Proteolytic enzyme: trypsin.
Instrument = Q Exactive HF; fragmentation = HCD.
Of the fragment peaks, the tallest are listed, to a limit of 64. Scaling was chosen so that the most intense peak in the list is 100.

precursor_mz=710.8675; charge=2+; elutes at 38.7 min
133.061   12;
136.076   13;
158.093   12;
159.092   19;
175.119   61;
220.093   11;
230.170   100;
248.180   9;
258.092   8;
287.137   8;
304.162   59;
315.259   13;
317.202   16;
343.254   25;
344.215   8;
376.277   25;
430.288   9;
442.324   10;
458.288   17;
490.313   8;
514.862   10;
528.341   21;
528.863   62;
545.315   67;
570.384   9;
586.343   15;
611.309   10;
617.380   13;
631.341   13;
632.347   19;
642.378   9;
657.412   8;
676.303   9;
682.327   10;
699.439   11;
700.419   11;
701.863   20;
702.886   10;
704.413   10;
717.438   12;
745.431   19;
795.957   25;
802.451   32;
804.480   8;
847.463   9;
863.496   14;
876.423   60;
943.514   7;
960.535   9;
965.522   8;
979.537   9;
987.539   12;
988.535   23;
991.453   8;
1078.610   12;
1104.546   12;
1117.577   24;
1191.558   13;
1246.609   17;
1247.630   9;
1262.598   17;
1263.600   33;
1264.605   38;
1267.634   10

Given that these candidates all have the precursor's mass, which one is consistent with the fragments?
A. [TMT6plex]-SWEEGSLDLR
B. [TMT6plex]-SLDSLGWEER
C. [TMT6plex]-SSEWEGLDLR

B, which is [TMT6plex]-SLDSLGWEER. b and y ion matches: 4 for A, 14 for B and 4 for C.

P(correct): 0.99
Fragment annotation: 158.09 y1-NH3, 159.09 imm. W, 175.12 y1, 230.17 tag ion, 287.14 y2-NH3, 304.16 y2, 317.20 b1, 430.29 b2, 545.32 b3, 632.35 b4, 676.30 y5, 701.86 precursor-H2O++, 717.44 a5, 745.43 b5, 802.45 b6, 876.42 y7, 960.54 a7, 988.54 b7, 991.45 y8, 1117.58 b8, 1246.61 b9
Likely also present: [TMT6plex]-IVQFSPSGK[TMT6plex]/2 at m/z 710.93, with 376.28 y1, 442.32 b2, 570.38 b3, 617.38 y4, 704.41 y5, 804.48 b5, 979.54 y7, 1078.61 y8